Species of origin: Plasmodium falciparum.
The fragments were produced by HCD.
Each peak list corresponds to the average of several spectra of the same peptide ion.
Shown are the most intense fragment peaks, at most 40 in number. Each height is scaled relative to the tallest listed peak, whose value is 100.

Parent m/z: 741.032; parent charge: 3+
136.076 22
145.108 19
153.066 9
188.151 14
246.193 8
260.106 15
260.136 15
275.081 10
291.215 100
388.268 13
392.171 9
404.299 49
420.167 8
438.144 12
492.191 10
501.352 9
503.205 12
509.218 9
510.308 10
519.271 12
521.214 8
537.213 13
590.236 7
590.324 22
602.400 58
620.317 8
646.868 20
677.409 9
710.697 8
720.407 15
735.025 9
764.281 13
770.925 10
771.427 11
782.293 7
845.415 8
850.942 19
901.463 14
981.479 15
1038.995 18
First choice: (+144.10)-DC(+57.02)TC(+57.02)TFLC(+57.02)FNRPTIK(+144.10)
Reliability: very high
Not ruled out: none
PTMs: an iTRAQ 4-plex tag on the N-terminus, carbamidomethylation on C2, carbamidomethylation on C4, carbamidomethylation on C8 and an iTRAQ 4-plex tag on K15 | Molecular formula: C90[13C]6H153N25[15N]2O27S3 | Calculated mass: 2220.0733 Da | Explained intensity: 67% | Bonds covered: 11 of 14 | Protein's organism: Plasmodium falciparum | Residues whose order the peaks leave open: F9-R11, P12-T13
Ions assigned:
291.215  y1 +K(+144.10)
404.299  y2 +I
602.400  y4 +PT
510.308  y7^2 +FNR
590.324  y8^2 +C(+57.02)
646.868  y9^2 +L
720.407  y10^2 +F
770.925  y11^2 +T
850.942  y12^2 +C(+57.02)
901.463  y13^2 +T
981.479  y14^2 +C(+57.02)
260.136  b1 +(+144.10)-D
420.167  b2 +C(+57.02)
521.214  b3 +T
782.293  b5 +C(+57.02)T
503.205  b3-H2O
764.281  b5-H2O
392.171  a2
735.025  parent-H2O^3
145.108  cleaved tag
771.427  y11^2 iso1